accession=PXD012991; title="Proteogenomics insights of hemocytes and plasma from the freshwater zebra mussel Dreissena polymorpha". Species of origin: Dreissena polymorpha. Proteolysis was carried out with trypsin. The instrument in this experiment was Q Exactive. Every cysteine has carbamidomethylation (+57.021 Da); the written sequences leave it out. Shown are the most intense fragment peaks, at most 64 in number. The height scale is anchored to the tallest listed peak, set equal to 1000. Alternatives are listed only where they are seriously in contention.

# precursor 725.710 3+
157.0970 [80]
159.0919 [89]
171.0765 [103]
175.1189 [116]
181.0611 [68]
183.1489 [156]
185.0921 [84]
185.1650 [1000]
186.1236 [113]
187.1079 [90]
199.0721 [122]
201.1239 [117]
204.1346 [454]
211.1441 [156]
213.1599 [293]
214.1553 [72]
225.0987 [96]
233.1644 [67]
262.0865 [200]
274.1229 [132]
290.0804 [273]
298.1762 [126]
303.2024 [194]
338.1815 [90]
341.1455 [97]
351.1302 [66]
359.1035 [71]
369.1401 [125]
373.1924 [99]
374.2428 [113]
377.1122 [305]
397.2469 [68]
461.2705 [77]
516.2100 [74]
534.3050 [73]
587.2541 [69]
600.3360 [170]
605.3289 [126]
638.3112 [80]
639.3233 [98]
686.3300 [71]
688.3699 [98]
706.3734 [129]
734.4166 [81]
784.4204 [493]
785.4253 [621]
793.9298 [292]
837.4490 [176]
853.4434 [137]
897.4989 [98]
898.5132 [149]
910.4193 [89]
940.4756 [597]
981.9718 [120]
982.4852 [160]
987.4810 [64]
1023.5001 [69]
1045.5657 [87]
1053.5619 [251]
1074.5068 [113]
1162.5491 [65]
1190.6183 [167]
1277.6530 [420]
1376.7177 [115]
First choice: VLCESPLVSHISFTGSSAVGK
Conf.: confident, 99%
Theoretical neutral mass: 2174.1042 Da | Cleavages seen: 17 of 20 | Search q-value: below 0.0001 | Source protein: Succinate-semialdehyde dehydrogenase, mitochondrial (DPMN_108850, A0A9D4QLL3) | Taxon: Dreissena polymorpha
What each peak is:
157.0970	VG internal
183.1489	PL-CO internal
185.0921	SP internal
185.1650	a2
186.1236	y2-H2O
187.1079	y2-NH3
201.1239	IS internal
204.1346	y2
211.1441	PL internal
213.1599	b2
225.0987	SH internal
262.0865	CE-CO internal
274.1229	LC internal
290.0804	CE internal
298.1762	SPL internal
303.2024	y3
338.1815	SHI internal
359.1035	CES-H2O internal
373.1924	b3
374.2428	y4
377.1122	CES internal
397.2469	SPLV internal
461.2705	y5
534.3050	PLVSH internal
605.3289	y7
639.3233	y13++
686.3300	b6
688.3699	y8-H2O
706.3734	y8
785.4253	y16-NH3++
793.9298	y16++
837.4490	y17++
853.4434	y9
940.4756	y10
981.9718	y19++
1053.5619	y11
1190.6183	y12
1277.6530	y13
1376.7177	y14